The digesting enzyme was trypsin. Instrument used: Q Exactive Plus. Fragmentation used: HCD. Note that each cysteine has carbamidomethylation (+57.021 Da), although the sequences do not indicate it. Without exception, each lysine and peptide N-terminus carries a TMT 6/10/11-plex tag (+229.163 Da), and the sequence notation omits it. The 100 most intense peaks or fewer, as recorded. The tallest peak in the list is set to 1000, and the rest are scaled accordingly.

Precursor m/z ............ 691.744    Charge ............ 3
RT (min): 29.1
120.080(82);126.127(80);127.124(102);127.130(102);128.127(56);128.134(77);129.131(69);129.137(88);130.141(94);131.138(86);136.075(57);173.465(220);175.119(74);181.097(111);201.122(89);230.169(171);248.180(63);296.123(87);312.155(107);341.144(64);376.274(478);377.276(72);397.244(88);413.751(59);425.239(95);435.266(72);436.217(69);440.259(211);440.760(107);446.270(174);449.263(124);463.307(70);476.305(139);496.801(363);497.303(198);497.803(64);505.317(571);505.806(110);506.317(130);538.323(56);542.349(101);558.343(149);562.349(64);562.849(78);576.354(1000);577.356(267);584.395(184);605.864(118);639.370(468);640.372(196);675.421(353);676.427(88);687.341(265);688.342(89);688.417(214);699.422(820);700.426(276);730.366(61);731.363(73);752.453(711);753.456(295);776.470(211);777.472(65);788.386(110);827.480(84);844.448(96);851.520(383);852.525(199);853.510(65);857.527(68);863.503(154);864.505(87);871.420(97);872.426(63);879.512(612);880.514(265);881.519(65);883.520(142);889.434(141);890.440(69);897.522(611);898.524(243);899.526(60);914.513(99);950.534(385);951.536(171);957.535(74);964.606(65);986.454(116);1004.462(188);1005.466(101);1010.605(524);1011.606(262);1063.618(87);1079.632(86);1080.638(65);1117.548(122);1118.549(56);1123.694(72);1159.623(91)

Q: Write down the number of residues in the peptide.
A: Its length is 16 residues.

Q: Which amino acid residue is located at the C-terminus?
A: Residue: lysine (K).

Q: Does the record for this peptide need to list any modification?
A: Modifications to report: none.

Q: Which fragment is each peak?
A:
| m/z | ion |
|---|---|
| 376.274 | y1 |
| 505.317 | y2 |
| 576.354 | y3 |
| 675.421 | y4 |
| 776.470 | y5 |
| 863.503 | y6 |
| 950.534 | y7 |
| 1063.618 | y8 |
| 584.395 | b4 |
| 699.422 | b5 |
| 897.522 | b7 |
| 1010.605 | b8 |
| 1123.694 | b9 |
| 558.343 | y3-H2O |
| 879.512 | b7-H2O |
| 201.122 | int(IS) |
| 312.155 | int(VDP) |
| 230.169 | intact tag |
| 126.127 | tag reporter |
| 127.124 | tag reporter |
| 127.130 | tag reporter |
| 128.127 | tag reporter |
| 128.134 | tag reporter |
| 129.131 | tag reporter |
| 129.137 | tag reporter |
| 130.141 | tag reporter |
| 131.138 | tag reporter |
| 377.276 | y1 13C |
| 506.317 | y2 13C |
| 577.356 | y3 13C |
| 676.427 | y4 13C |
| 700.426 | b5 13C |
| 777.472 | y5 13C |
| 864.505 | y6 13C |
| 880.514 | b7-H2O 13C |
| 881.519 | b7-H2O 13C2 |
| 898.524 | b7 13C |
| 899.526 | b7 13C2 |
| 951.536 | y7 13C |
| 1011.606 | b8 13C |

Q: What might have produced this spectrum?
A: VVGVDPTLISSTVAEK
Certainty: 99%
Not ruled out: none close
Another precursor seems to contribute: ALQVNAGFEPGADLGPVITPQSK (4+, m/z 692.64): y2 463.307, b3 542.349, y4 688.417, b7 883.520, b9 1159.623